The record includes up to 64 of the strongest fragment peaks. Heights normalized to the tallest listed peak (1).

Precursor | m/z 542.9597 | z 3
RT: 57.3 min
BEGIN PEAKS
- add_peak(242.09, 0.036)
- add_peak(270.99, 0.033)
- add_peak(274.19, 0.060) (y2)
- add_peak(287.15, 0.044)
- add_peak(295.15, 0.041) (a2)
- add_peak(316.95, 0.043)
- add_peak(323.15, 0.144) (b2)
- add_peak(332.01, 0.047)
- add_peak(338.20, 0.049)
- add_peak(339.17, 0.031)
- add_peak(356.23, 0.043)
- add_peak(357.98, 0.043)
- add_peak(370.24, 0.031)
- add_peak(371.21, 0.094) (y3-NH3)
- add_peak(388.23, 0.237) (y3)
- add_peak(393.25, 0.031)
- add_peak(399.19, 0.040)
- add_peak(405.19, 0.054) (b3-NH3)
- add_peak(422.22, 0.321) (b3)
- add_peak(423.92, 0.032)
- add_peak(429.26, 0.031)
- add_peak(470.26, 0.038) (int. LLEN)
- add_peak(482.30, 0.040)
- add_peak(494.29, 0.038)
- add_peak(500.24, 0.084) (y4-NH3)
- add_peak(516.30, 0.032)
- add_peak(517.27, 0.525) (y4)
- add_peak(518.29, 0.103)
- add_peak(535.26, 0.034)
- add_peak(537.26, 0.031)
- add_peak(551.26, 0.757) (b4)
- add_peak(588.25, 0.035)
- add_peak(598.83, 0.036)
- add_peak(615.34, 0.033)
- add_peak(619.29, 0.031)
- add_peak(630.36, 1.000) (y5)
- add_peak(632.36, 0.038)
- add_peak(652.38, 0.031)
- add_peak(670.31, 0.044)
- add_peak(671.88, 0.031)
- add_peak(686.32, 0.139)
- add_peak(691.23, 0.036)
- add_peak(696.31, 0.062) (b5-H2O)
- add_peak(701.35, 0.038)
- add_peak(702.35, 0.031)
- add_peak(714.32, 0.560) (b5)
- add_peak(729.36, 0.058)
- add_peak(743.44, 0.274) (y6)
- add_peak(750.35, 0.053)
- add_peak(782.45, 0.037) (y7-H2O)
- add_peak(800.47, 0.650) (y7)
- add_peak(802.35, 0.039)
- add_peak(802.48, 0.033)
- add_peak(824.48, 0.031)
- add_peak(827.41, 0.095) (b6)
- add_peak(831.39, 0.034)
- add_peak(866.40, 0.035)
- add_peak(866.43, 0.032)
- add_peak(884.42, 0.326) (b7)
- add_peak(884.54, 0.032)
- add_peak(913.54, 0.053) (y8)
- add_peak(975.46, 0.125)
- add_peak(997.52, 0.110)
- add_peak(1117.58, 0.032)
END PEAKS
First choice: (cam)-HQVEYLGLLENVR 0.65; alternatively H(cam)QVEYLGLLENVR 0.10

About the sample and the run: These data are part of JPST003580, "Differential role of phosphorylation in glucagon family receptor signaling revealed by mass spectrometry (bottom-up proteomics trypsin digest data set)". organism=Homo sapiens. Recorded for this sample: strain: FreeStyle 293-F; material: cells; treatment: glucagon (1-29); dose: 1 µM; time: 10 min. Digestion of the proteins employed trypsin.